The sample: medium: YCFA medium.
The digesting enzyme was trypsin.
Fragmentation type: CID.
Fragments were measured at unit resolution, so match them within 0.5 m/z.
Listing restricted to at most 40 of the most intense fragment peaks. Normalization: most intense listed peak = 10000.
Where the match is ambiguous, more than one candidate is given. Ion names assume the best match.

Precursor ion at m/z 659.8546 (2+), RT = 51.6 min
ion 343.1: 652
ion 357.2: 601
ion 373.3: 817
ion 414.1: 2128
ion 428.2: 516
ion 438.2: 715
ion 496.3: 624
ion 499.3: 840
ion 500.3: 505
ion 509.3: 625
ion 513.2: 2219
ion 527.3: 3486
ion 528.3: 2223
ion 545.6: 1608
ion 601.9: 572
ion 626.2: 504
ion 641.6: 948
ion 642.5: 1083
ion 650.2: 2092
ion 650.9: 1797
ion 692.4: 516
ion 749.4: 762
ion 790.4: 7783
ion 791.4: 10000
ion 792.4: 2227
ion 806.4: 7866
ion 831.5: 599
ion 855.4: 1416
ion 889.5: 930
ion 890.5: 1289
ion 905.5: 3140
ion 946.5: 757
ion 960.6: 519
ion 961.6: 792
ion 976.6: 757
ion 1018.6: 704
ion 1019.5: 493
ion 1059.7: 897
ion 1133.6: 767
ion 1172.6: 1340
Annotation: 373.3 is y3, 749.4 is y7, 806.4 is y8, 905.5 is y9, 976.6 is y10, 343.1 is b3, 414.1 is b4, 513.2 is b5, 946.5 is b10, 1059.7 is b11, 1172.6 is b12, 496.3 is b5-NH3, 650.9 is parent-H2O 2+
Plausible peptides:
1) DLNAVGSM[+15.9949]AALLK (99%)
Modified residues: oxidation on M8; Molecular formula: C56H99N15O19S; Calculated mass: 1317.6962 Da; Backbone bonds with an ion: 7 of 12; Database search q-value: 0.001; Measured neutral mass: 1317.695 Da